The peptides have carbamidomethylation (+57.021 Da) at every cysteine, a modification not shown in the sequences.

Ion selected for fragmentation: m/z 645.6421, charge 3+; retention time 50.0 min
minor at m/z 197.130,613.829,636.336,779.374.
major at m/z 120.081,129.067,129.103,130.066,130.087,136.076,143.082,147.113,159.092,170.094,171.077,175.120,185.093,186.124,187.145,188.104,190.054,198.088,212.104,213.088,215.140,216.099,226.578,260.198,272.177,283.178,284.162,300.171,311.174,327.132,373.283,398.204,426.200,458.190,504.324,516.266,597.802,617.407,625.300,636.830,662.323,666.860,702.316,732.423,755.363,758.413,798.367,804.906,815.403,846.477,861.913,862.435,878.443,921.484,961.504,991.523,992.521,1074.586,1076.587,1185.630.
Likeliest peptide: DPNVWEYPTEFRPER (very high)
Theoretical neutral mass: 1933.8959 Da | Precursor mass error: +4.4 ppm | Intensity explained: 27% | Cleavages seen: 7 of 14 | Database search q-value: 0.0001 | Measured neutral mass: 1933.904 Da | Residues the ladder does not order: D1-P2, P8-E14
Labelled peaks: 175.120 (y1), 516.266 (y8 2+), 597.802 (y9 2+), 662.323 (y10 2+), 755.363 (y11 2+), 861.913 (y13 2+), 213.088 (b2), 327.132 (b3), 426.200 (b4), 185.093 (a2), 398.204 (a4), 311.174 (int. PNV), 120.081 (immonium F), 136.076 (immonium Y), 159.092 (immonium W)

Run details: The sample comes from Arabidopsis thaliana. Recorded for this sample: strain: Col-0; genotype: wild type; treatment: 15N metabolic labelling. Proteolytic enzyme: trypsin. Mass spectrometer: Orbitrap Exploris 240. Fragmentation method: HCD.